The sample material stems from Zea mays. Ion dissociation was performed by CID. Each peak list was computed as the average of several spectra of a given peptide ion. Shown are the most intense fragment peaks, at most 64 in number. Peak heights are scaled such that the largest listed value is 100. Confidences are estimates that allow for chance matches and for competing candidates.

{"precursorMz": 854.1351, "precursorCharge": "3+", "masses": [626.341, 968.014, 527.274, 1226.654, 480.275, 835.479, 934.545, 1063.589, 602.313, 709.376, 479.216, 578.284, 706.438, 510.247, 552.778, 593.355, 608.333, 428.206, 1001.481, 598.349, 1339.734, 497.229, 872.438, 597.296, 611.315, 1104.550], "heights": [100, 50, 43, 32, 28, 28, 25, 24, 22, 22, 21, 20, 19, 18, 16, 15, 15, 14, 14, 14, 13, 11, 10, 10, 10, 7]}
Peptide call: QDLAVVPPNSTVIYEVELISFVK
ID confidence: 0.99
Modified residues: none | Formula: C119H190N26O36 | Theoretical neutral mass: 2559.3836 Da | Share of listed intensity explained: 76% | Bonds covered: 11 of 22
Marked peaks: 626.341 b6; 968.014 y17++; 527.274 b5; 1226.654 y10; 480.275 y4; 835.479 y7; 934.545 y8; 1063.589 y9; 706.438 y6; 510.247 b5-NH3; 593.355 y5; 608.333 b6-H2O; 428.206 b4; 598.349 a6; 1339.734 y11; 497.229 internal PPNST; 1104.550 b11-H2O